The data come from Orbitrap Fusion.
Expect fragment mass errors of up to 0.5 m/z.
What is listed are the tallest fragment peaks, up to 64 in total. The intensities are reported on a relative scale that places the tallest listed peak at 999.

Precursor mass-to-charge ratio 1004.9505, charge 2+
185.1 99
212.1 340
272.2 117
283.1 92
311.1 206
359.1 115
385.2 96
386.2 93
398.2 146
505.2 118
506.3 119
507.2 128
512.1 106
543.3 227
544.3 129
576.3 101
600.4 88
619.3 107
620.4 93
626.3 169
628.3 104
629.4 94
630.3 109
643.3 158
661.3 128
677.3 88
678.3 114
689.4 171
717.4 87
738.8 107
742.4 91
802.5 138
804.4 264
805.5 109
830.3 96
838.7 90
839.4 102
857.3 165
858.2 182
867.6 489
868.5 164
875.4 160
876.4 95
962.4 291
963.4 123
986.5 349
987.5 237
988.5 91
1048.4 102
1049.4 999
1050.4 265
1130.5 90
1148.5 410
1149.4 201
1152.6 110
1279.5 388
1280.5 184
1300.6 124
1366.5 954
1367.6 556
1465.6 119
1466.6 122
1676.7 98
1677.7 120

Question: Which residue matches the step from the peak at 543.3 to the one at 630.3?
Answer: They sit 87.0 apart, and that matches serine (S) (residue mass 87.0).

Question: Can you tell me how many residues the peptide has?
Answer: Length: 20 residues.

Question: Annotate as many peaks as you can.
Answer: 185.1 -> y1, 272.2 -> y2, 359.1 -> y3, 543.3 -> y5, 626.3 -> b6-NH3, 630.3 -> y6, 643.3 -> b6, 717.4 -> y7, 804.4 -> y8, 805.5 -> y8 M+1, 857.3 -> y9-H2O, 875.4 -> y9, 876.4 -> y9 M+1, 962.4 -> y10, 963.4 -> y10 M+1, 1049.4 -> y11, 1050.4 -> y11 M+1, 1130.5 -> y12-H2O, 1148.5 -> y12, 1149.4 -> y12 M+1, 1279.5 -> y13, 1280.5 -> y13 M+1, 1366.5 -> y14, 1367.6 -> y14 M+1, 1465.6 -> y15, 1466.6 -> b15, 1676.7 -> y17, 1677.7 -> y17 M+1

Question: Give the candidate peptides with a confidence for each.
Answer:
* SMNPNVSMVSSASSSPSSSR[+10.0083] - 99%

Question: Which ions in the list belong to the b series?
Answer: b6 and b15.